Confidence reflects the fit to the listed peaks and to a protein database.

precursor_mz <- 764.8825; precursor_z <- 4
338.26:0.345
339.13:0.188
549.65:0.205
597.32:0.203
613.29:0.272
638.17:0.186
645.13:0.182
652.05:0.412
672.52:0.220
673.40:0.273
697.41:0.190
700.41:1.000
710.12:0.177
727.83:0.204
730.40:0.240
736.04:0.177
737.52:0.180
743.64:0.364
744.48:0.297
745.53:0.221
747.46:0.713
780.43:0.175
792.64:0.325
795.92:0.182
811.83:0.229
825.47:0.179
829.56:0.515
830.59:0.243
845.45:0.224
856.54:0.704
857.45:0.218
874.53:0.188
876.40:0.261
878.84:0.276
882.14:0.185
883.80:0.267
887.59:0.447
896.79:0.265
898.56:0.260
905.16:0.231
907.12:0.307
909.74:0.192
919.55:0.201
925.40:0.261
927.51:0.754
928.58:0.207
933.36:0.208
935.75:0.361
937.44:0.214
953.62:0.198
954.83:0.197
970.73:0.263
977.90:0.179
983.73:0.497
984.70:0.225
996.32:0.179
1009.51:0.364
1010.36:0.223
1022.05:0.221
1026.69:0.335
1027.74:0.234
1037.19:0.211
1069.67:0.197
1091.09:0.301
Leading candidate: unknown

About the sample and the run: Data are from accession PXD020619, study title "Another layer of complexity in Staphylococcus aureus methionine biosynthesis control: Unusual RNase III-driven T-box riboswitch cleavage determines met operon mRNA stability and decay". Organism: Staphylococcus aureus subsp. aureus str. Newman. The proteins were cleaved with trypsin. The peptide ions were fragmented by CID. Low-resolution MS/MS; allow 0.5 m/z on fragment masses.